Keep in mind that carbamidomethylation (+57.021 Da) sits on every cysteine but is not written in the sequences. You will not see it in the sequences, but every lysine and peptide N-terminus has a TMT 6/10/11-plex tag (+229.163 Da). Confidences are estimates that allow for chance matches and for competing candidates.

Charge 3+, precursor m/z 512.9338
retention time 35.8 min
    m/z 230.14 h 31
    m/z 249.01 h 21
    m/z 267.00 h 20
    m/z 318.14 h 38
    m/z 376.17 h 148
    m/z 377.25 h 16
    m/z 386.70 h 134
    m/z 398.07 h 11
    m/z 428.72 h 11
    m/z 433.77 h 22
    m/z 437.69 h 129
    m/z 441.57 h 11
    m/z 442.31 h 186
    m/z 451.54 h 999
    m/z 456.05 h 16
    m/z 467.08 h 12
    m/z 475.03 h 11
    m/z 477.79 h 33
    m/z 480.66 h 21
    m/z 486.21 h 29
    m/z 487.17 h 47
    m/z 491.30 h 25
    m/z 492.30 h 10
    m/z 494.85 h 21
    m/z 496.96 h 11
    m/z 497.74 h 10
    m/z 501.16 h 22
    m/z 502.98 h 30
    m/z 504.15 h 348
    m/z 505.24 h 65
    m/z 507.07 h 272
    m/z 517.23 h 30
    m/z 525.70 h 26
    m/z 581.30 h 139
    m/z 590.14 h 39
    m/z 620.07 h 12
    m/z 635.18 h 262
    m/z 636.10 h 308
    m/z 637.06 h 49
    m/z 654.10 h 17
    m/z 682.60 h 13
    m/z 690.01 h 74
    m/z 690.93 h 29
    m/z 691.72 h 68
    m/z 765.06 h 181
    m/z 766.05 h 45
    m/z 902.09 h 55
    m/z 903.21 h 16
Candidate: NYEEHMQK
Match probability: 99%
Elemental formula: C61[13C]8H107N15[15N]2O20S; Bonds covered: 6 of 7; Source protein: Small ribosomal subunit protein uS15m (Mrps15, Q9DC71); Precursor neutral mass: 1535.780 Da; Residues the ladder does not order: N1-Y2
Peak assignments: {"318.14": "y3^2+", "376.17": "y1", "377.25": "y1 M+1", "386.70": "y4^2+", "451.54": "b5^2+ or y5^2+", "486.21": "y2-H2O", "487.17": "y2-NH3", "504.15": "y2", "505.24": "y2 M+1", "507.07": "b2", "517.23": "b6^2+", "581.30": "b7^2+", "635.18": "y3", "636.10": "b3", "637.06": "b3 M+1", "765.06": "b4", "766.05": "b4 M+1"}

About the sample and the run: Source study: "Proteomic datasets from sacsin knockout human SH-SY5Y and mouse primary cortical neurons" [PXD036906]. The sample material stems from Mus musculus. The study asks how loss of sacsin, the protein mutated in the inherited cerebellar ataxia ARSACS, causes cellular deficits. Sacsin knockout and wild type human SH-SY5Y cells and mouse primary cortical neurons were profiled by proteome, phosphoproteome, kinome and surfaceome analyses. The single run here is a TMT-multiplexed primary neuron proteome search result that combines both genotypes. Digestion was done with trypsin. Acquired with CID fragmentation. MS2 resolution: low (0.5 m/z tolerance).